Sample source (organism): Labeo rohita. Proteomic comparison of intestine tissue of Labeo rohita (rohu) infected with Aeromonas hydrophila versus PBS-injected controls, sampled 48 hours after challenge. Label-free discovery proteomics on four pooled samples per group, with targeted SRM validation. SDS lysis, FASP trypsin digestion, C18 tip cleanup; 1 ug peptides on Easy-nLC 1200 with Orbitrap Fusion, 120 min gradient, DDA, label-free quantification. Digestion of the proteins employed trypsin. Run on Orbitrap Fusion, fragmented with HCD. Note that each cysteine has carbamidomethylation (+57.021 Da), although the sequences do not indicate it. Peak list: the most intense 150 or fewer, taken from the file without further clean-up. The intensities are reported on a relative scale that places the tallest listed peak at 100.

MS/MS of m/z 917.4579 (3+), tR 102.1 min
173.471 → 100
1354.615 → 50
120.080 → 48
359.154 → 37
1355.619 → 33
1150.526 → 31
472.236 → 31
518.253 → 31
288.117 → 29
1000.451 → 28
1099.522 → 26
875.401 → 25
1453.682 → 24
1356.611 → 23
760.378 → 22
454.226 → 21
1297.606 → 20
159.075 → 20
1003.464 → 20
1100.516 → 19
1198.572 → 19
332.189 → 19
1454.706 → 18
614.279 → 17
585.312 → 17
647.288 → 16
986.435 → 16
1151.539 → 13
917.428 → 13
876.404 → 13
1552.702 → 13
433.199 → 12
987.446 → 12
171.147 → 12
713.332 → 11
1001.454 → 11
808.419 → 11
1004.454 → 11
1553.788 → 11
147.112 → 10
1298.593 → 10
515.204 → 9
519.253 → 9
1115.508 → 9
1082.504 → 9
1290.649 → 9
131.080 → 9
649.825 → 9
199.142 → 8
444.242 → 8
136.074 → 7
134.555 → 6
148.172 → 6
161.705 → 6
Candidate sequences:
  SAEALLDANDVVVVGFFQDLEGENAK (99%)
Modified residues: none
Elemental formula: C121H188N30O43
Calculated mass: 2749.3447 Da
Mass error: +2.6 ppm
Cleavages seen: 17 of 25
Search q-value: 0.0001
Source protein: Protein disulfide-isomerase (H4Q32_005533, A0ABQ8N100)
Location: 185-210
Measured neutral mass: 2749.352 Da
Fragment ions: 120.08 F immonium, 131.08 a2, 147.11 y1, 159.08 b2, 171.15 internal-VV-CO, 199.14 internal-VV, 288.12 b3, 332.19 y3, 359.15 b4, 444.24 a5, 454.23 b5-H2O, 472.24 b5, 518.25 y5, 519.25 y5 iso1, 647.29 y6, 760.38 y7, 875.40 y8, 876.40 y8 iso1, 986.44 y9-NH3, 987.45 y9-NH3 iso1, 1000.45 b10, 1001.45 b10 iso1, 1003.46 y9, 1099.52 b11, 1100.52 b11 iso1, 1150.53 y10, 1151.54 y10 iso1, 1297.61 y11, 1354.62 y12, 1355.62 y12 iso1, 1356.61 y12 iso2, 1453.68 y13